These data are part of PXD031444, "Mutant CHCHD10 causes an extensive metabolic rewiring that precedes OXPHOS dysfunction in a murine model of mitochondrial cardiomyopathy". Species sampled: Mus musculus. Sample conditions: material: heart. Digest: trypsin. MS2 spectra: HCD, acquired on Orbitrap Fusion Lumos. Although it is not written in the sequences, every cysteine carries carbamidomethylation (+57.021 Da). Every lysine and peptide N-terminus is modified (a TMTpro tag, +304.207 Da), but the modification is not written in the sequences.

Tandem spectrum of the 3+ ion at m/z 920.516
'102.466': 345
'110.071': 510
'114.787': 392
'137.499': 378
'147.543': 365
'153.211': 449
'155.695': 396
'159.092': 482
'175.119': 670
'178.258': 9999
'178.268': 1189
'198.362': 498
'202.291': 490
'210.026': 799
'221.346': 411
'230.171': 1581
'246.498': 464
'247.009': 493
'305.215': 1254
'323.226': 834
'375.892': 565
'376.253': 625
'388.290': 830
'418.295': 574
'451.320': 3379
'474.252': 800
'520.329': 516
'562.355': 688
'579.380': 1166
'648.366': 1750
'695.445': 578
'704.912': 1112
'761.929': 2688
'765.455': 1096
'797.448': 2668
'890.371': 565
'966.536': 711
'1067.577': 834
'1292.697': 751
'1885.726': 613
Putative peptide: EKWENLNAVTSNWQK
ID confidence: 99%
PTMs: only the fixed ones; Molecular formula: C106[13C]21H198N26[15N]6O35; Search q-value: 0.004; From protein: Utrophin (Utrn, E9Q6R7); Observed mass: 2758.526 Da
Fragment matches:
451.320: y1
579.380: y2
765.455: y3
966.536: y5
1067.577: y6
648.366: b5++
704.912: b6++
761.929: b7++
797.448: b8++
562.355: y2-NH3
159.092: imm W
305.215: cleaved tag